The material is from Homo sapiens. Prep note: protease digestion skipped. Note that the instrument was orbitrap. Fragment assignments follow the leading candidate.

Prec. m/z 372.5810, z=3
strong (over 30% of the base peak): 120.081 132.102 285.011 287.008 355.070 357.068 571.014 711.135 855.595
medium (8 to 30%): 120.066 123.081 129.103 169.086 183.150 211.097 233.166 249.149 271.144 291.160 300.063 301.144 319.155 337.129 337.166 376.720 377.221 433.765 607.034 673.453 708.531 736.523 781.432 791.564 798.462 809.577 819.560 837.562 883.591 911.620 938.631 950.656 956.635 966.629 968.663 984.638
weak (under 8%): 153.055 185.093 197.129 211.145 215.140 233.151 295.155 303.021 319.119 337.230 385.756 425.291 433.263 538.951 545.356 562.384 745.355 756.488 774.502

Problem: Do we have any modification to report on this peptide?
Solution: None.

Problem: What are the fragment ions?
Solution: 132.10 y1 +L, 233.15 y2 +T, 968.66 y8, 545.36 b4, 673.45 b5 +K, 337.23 b5++, 385.76 b6++ +P, 883.59 b7 +L, 984.64 b8 +T, 215.14 y2-H2O, 837.56 y7-H2O, 950.66 y8-H2O, 966.63 b8-H2O, 233.17 a2, 855.60 a7, 120.08 immonium F

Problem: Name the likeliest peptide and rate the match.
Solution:
1. FLRKKPLTL	almost certain